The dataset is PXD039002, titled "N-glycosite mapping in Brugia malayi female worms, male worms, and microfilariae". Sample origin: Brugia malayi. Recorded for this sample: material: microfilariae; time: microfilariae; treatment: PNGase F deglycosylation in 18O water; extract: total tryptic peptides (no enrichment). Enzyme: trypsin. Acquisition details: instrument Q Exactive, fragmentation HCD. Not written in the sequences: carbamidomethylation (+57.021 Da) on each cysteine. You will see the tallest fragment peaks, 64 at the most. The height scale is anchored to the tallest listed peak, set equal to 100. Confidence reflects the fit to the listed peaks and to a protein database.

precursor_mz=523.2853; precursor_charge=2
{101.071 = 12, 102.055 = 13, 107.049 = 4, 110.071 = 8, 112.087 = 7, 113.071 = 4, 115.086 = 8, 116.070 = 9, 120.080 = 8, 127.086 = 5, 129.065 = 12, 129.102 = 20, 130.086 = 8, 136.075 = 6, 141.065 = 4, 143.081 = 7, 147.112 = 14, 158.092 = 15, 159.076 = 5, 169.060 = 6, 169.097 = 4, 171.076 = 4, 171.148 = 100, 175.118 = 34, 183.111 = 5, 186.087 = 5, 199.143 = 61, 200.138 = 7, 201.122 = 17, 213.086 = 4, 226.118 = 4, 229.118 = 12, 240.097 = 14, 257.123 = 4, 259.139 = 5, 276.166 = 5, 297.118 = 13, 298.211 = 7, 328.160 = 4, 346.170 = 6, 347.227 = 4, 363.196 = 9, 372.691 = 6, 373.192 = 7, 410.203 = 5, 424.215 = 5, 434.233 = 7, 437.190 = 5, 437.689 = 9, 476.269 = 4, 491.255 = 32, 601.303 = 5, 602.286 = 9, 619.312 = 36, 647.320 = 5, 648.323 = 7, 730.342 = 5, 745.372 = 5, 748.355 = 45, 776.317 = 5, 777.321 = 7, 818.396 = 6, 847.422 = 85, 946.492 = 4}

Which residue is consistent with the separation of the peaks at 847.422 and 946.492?
For a gap of 99.070, the match is valine (V), with residue mass 99.068.

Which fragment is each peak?
  175.118 y1
  276.166 y2
  363.196 y3
  434.233 y4
  491.255 y5
  619.312 y6
  748.355 y7
  847.422 y8
  424.215 y8++
  946.492 y9
  199.143 b2
  298.211 b3
  158.092 y1-NH3
  259.139 y2-NH3
  346.170 y3-NH3
  601.303 y6-H2O
  602.286 y6-NH3
  730.342 y7-H2O
  171.148 a2
  129.065 GA internal
  141.065 AS-H2O internal
  159.076 AS internal
  186.087 QG internal
  201.122 VE-CO internal
  229.118 VE internal
  257.123 QGA internal
  101.071 imm(Q)
  102.055 imm(E)
  112.087 imm(R-NH3)

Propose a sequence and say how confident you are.
VVVEQGASTR
Reliability: confident

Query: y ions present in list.
y1, y2, y3, y4, y5, y6, y7, y8 and y9.

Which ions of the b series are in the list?
b2 and b3.

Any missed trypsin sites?
None present.